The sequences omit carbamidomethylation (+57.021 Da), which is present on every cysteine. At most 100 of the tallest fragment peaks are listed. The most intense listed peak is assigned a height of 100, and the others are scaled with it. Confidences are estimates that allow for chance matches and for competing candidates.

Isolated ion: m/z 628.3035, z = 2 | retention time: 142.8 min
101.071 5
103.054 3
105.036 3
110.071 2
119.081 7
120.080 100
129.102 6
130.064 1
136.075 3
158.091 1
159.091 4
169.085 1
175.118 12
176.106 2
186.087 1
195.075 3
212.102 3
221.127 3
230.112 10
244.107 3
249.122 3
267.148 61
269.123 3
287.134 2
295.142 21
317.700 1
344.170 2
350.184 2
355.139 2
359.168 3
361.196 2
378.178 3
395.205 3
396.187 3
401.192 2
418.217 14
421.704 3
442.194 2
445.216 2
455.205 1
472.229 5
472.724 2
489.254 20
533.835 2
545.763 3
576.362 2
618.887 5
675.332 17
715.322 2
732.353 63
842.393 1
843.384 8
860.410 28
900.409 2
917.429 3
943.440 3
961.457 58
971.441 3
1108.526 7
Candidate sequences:
* FFTQGWAGWR | 99%
Precursor mass error: -0.8 ppm; Share of listed intensity explained: 88%; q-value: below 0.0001; Residues whose order the peaks leave open: none
Peak labels: Q immonium = 101.071, F immonium = 120.080, y1-17 = 158.091, W immonium = 159.091, y1 = 175.118, internal QG = 186.087, internal TQ-18 = 212.102, internal FT-28 = 221.127, internal TQ = 230.112, internal GW = 244.107, internal FT = 249.122, a2 = 267.148, internal TQG-18 = 269.123, internal TQG = 287.134, b2 = 295.142, y2-17 = 344.170, y2 = 361.196, b3-18 = 378.178, b3 = 396.187, y3-17 = 401.192, y3 = 418.217, y4-17 = 472.229, y8-17^2+ = 472.724, y4 = 489.254, y9-18^2+ = 545.763, y5 = 675.332, y6-17 = 715.322, y6 = 732.353, y7-17 = 843.384, y7 = 860.410, y8-18 = 943.440, y8 = 961.457, y9 = 1108.526

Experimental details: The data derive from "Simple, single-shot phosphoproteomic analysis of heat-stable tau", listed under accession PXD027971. Species listed for the study: Macaca mulatta and Rattus norvegicus. Sample details: material: dorsolateral prefrontal cortex; time: 28.6 years of age; age group: aged; extract: heat-stable fraction, total lysate (unenriched). Protease: trypsin. Acquisition instrument: Q Exactive.